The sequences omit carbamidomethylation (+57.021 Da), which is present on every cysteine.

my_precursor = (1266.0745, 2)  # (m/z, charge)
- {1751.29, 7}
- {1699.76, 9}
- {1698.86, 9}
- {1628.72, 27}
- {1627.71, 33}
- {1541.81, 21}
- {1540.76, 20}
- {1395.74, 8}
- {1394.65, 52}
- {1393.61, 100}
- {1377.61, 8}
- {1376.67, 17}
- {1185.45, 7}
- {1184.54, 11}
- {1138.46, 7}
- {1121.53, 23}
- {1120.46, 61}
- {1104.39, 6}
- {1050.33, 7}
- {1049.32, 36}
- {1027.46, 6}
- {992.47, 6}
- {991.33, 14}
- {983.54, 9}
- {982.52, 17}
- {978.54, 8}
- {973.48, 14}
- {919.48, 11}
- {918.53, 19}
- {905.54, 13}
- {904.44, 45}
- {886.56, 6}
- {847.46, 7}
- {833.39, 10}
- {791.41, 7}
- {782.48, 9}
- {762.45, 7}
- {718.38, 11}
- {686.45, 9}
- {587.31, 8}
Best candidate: DAIAVYEAASFQPGEAEM[+15.9949]YEPAR 0.85
Mods: oxidation on M18 | Elemental formula: C111H163N27O39S | Theoretical neutral mass: 2530.1322 Da | Precursor mass error: +0.9 ppm | Matched intensity: 76% | Backbone bonds with an ion: 7 of 22 | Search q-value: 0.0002 | Source protein: Chemotaxis protein (Bd0663, Q6MQ24) | Protein positions: 100-122
Identified fragments: 782.48 [y6], 982.52 [y8], 1393.61 [y12], 1540.76 [y13], 1627.71 [y14], 1698.86 [y15], 762.45 [b7], 833.39 [b8], 904.44 [b9], 991.33 [b10], 1138.46 [b11], 1376.67 [y12-NH3], 886.56 [b9-H2O], 973.48 [b10-H2O], 1120.46 [b11-H2O], 905.54 [b9 isotope], 983.54 [y8 isotope], 992.47 [b10 isotope], 1121.53 [b11-H2O isotope], 1377.61 [y12-NH3 isotope], 1394.65 [y12 isotope], 1541.81 [y13 isotope], 1628.72 [y14 isotope], 1699.76 [y15 isotope]

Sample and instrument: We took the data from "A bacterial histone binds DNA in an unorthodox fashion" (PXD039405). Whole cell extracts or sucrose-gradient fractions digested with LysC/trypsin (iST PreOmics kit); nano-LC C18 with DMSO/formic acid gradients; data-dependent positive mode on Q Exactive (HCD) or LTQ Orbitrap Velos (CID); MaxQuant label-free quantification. The sample: organism: Bdellovibrio bacteriovorus; material: cells; extract: sucrose gradient top fraction (soluble cytosolic proteins); method: LTQ Orbitrap Velos, CID, 120 min stepped gradient. Protease for the digest: trypsin. Fragmentation used: CID. Expect fragment mass errors of up to 0.5 m/z.